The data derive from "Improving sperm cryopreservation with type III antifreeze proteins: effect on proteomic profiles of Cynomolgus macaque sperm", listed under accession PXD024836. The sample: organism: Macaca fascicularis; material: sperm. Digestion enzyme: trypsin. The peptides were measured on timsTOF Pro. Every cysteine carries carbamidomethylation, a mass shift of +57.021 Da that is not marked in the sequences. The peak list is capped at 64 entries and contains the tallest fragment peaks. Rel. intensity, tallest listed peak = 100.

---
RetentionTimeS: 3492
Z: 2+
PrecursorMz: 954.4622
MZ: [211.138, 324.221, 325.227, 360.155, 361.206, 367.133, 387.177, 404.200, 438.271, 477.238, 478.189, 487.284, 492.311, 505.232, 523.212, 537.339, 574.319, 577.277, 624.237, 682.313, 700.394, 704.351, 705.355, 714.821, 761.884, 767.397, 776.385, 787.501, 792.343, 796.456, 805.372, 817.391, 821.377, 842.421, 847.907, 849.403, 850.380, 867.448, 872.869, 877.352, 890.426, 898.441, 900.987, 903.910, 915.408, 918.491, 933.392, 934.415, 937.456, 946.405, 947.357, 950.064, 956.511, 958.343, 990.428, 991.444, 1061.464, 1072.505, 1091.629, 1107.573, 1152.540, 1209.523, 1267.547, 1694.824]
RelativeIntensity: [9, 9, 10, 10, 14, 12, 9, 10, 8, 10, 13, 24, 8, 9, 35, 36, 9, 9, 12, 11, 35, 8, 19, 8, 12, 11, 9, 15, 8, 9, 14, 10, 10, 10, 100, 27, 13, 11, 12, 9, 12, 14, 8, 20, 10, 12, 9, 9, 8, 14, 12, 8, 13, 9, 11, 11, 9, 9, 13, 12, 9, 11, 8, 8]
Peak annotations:
574.319  y5
933.392  y8
990.428  y9
1061.464  y10
1694.824  y15
847.907  y15^2
537.339  b5
700.394  b6
918.491  b8
387.177  y3-NH3
915.408  y8-H2O
487.284  PILY internal
Proposed peptide: NVPILYFAGDDEGIQEK
Confidence: more likely than not, 70%
Other possibilities: none in contention
Measured neutral mass: 1906.910 Da